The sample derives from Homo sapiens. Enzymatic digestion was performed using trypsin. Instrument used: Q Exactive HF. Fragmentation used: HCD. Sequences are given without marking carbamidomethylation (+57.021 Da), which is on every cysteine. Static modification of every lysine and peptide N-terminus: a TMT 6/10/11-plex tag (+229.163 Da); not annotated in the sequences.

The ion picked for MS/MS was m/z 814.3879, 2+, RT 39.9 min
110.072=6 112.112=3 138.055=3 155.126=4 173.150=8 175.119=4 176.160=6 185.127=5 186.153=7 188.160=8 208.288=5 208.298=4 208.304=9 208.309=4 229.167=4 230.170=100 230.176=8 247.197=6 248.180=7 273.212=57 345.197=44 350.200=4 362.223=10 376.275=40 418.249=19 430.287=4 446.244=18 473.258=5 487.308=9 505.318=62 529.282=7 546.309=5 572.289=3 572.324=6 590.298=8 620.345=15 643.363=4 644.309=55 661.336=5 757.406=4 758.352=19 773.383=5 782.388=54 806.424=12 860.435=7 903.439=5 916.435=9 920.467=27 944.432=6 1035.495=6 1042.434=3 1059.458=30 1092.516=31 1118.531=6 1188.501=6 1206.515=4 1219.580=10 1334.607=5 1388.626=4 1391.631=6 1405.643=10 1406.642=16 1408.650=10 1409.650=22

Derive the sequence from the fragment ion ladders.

The precursor at m/z 814.3879 with charge 2+ has a neutral mass of 1626.761 Da.

The y series goes from the C-terminus, and its starting value is water plus a proton (19.018):
y1 376.275: +357.257 = K(+229.16)
y2 505.318: +129.043 = E
y3 620.345: +115.027 = D
y4 806.424: +186.079 = W
y5 920.467: +114.043 = N
y6 1035.495: +115.028 = D
Beyond the last y ion, up to the whole peptide (MH+): 592.27 = an unresolved gap

The b series goes from the N-terminus, and its starting value is a proton (1.007):
b1 345.197: +344.190 = D with the terminal +229.16
b2 446.244: +101.047 = T

Given the precursor mass, the b ion at 446.244 and the y ion at 1035.495 break bonds that are 147.04 apart: M(+15.99)

The matched peptide is DTM[Oxidation]DNWDEK, calculated mass 1626.760 Da.

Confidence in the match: 99%
Peaks accounted for: {"230.17": "tag ion", "505.32": "y2", "644.31": "b4-64", "782.39": "p-64^2+", "345.20": "b1", "376.28": "y1", "1059.46": "b7-64", "920.47": "y5", "418.25": "a2", "758.35": "b5-64", "446.24": "b2", "620.35": "y3", "806.42": "y4", "1219.58": "y8-64", "487.31": "y2-18", "529.28": "b3-64", "1035.50": "y6", "1118.53": "y7-64", "944.43": "b6-64", "1188.50": "b8-64", "903.44": "y5-17"}